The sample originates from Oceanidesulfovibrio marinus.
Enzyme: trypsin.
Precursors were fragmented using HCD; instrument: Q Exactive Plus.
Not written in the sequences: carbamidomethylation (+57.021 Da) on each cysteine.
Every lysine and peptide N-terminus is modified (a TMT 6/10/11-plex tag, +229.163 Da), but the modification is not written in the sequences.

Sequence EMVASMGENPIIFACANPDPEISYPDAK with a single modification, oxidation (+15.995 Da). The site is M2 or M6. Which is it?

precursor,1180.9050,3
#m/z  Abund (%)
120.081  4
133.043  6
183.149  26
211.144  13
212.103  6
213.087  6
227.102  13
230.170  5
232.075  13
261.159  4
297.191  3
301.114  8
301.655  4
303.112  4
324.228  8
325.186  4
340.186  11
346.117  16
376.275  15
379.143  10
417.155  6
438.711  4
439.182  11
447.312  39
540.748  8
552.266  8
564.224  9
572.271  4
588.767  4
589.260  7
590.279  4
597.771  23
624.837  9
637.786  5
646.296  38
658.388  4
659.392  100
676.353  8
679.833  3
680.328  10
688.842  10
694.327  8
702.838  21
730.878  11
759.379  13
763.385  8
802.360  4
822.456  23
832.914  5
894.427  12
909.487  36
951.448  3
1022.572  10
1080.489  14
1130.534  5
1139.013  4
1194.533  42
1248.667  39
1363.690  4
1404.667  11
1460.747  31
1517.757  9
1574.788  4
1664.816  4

The observation of b4 at 676.353 and b5 at 763.385 is consistent with M2 and inconsistent with M6. The site is M2, and the peptide is written EM[Oxidation]VASMGENPIIFACANPDPEISYPDAK.

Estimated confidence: 0.98
Labelled peaks: 376.28 = y1; 447.31 = y2; 659.39 = y4; 822.46 = y5; 909.49 = y6; 1022.57 = y7; 1248.67 = y9; 624.84 = y9(2+); 1363.69 = y10; 1460.75 = y11; 730.88 = y11(2+); 1574.79 = y12; 676.35 = b4; 763.39 = b5; 894.43 = b6; 951.45 = b7; 1080.49 = b8; 1194.53 = b9; 1404.67 = b11; 1517.76 = b12; 1664.82 = b13; 1130.53 = b9-CH4SO; 183.15 = internal PI-CO; 211.14 = internal PI; 212.10 = internal NP; 213.09 = internal PD; 227.10 = internal PE; 232.08 = internal AC; 261.16 = internal IF; 301.11 = internal GEN; 303.11 = internal ACA; 324.23 = internal PII; 325.19 = internal NPI; 340.19 = internal PEI; 346.12 = internal CAN; 379.14 = internal FAC; 417.16 = internal ACAN; 439.18 = internal PDPE; 552.27 = internal PDPEI; 590.28 = internal PEISY; 120.08 = imm(F); 133.04 = imm(C(cam)); 230.17 = tag ion